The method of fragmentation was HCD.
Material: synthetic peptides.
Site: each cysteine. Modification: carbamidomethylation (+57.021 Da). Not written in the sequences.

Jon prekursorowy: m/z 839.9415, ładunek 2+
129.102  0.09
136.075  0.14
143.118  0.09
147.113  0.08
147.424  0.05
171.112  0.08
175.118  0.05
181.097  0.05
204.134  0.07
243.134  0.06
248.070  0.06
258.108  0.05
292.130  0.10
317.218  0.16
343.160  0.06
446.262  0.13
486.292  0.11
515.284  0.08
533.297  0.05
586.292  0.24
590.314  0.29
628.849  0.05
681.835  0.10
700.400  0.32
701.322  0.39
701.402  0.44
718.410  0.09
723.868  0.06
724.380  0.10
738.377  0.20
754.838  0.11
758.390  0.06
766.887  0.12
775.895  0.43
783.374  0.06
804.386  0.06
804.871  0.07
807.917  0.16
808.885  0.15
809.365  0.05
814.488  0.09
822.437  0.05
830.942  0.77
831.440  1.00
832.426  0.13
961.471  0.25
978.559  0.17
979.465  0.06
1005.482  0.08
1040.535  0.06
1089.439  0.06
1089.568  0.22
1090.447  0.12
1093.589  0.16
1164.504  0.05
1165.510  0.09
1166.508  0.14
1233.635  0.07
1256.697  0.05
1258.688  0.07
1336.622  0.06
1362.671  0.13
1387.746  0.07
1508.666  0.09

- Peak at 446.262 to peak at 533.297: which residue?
  A residue mass of 87.032, that of serine (S), matches the observed gap of 87.035.

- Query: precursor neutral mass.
  Multiplying (m/z − 1.00728) by 2 gives a neutral mass of 1677.868 Da.

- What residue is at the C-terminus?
  Lysine (K).

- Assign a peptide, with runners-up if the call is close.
  RGASVDDFLKGSELGK
Certainty: 99%
Other candidates: nothing close

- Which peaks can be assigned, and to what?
  147.113  y1
204.134  y2
317.218  y3
446.262  y4
533.297  y5
590.314  y6
718.410  y7
978.559  y9
1093.589  y10
586.292  b6
701.322  b7
961.471  b9
1089.568  b10
1233.635  b12
1362.671  b13
681.835  b13(2+)
738.377  b14(2+)
766.887  b15(2+)
129.102  y1-H2O
515.284  y5-H2O
700.400  y7-H2O
724.380  y14-H2O(2+)
830.942  parent-H2O(2+)
143.118  int LG-CO
171.112  int LG
243.134  int EL
831.440  parent-H2O(2+) M+1